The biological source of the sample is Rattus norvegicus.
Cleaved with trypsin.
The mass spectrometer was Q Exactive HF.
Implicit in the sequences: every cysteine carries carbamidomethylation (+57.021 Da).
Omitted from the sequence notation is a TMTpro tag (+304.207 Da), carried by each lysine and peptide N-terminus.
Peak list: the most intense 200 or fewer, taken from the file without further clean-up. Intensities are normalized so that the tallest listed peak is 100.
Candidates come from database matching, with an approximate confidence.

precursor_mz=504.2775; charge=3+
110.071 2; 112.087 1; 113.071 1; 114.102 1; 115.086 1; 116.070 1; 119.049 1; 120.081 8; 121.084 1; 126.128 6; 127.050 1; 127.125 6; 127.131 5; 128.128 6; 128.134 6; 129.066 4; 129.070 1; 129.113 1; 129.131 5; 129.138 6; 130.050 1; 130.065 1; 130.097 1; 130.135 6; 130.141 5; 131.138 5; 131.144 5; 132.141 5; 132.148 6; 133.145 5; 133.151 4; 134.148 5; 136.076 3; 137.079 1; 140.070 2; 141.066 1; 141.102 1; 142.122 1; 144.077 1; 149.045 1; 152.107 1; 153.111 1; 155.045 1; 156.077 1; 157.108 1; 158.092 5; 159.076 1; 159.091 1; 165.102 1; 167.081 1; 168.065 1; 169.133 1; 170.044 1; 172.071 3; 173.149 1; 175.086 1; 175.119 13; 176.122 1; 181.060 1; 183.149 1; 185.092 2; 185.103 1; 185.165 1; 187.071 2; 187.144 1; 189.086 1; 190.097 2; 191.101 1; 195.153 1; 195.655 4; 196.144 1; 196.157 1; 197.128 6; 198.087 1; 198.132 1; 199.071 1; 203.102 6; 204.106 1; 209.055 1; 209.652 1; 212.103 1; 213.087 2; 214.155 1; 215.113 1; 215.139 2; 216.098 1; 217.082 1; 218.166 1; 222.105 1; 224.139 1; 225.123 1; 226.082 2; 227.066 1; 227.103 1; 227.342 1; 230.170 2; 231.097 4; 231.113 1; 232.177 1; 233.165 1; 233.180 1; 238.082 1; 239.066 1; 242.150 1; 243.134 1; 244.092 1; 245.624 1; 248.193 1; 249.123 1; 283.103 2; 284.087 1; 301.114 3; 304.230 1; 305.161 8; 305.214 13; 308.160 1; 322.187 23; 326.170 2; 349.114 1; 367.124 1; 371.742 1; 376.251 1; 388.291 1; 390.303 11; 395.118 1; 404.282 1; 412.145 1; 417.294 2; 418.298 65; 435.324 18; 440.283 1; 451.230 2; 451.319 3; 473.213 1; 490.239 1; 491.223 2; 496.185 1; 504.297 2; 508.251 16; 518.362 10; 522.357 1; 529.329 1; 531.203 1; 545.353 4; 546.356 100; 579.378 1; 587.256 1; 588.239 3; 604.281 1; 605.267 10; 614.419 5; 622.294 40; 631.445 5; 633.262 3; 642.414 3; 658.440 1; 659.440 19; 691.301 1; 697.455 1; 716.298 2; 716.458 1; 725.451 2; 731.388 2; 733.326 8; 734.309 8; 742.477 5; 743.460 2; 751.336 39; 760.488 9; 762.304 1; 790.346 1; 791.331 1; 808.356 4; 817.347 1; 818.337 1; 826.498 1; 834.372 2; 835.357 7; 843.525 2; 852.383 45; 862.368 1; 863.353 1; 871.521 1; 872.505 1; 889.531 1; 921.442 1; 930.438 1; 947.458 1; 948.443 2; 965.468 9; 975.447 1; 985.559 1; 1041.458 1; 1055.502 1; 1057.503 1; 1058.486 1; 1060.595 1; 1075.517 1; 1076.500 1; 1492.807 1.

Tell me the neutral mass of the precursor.
Applying (m/z − 1.00728) × 3 yields 1509.811 Da.

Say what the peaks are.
[(175.119, "y1"), (322.187, "y2"), (451.230, "y3"), (508.251, "y4"), (622.294, "y5"), (751.336, "y6"), (852.383, "y7"), (965.468, "y8"), (418.298, "b1"), (546.356, "b2"), (659.440, "b3"), (760.488, "b4"), (889.531, "b5"), (1060.595, "b7"), (157.108, "y1-H2O"), (158.092, "y1-NH3"), (305.161, "y2-NH3"), (490.239, "y4-H2O"), (491.223, "y4-NH3"), (245.624, "y4-H2O^2+"), (604.281, "y5-H2O"), (605.267, "y5-NH3"), (733.326, "y6-H2O"), (734.309, "y6-NH3"), (834.372, "y7-H2O"), (835.357, "y7-NH3"), (947.458, "y8-H2O"), (948.443, "y8-NH3"), (1075.517, "y9-H2O"), (1076.500, "y9-NH3"), (529.329, "b2-NH3"), (642.414, "b3-NH3"), (742.477, "b4-H2O"), (743.460, "b4-NH3"), (871.521, "b5-H2O"), (872.505, "b5-NH3"), (985.559, "b6-H2O"), (390.303, "a1"), (518.362, "a2"), (631.445, "a3"), (144.077, "int NG-CO"), (159.076, "int GE-CO"), (172.071, "int NG"), (187.071, "int GE"), (187.144, "int IT-CO"), (197.128, "int IT-H2O"), (203.102, "int TE-CO"), (213.087, "int TE-H2O"), (214.155, "int QI-CO"), (215.139, "int IT"), (216.098, "int EN-CO"), (226.082, "int EN-H2O"), (231.097, "int TE"), (242.150, "int QI"), (244.092, "int EN"), (283.103, "int ENG-H2O"), (301.114, "int ENG"), (112.087, "imm. R-NH3"), (120.081, "imm. F"), (129.113, "imm. R"), (305.214, "cleaved tag"), (126.128, "tag reporter"), (127.125, "tag reporter"), (127.131, "tag reporter"), (128.128, "tag reporter"), (128.134, "tag reporter"), (129.131, "tag reporter"), (129.138, "tag reporter"), (130.135, "tag reporter"), (130.141, "tag reporter"), (131.138, "tag reporter"), (131.144, "tag reporter"), (132.141, "tag reporter"), (132.148, "tag reporter"), (133.145, "tag reporter"), (133.151, "tag reporter"), (134.148, "tag reporter"), (121.084, "imm. F iso1"), (176.122, "y1 iso1"), (198.132, "int IT-H2O iso1"), (204.106, "int TE-CO iso1")]

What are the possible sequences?
1. LQITENGEFR 99%

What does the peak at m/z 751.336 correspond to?
The ion observed at m/z 751.336 is y6. It represents the last 6 residues (ENGEFR), charge 1+.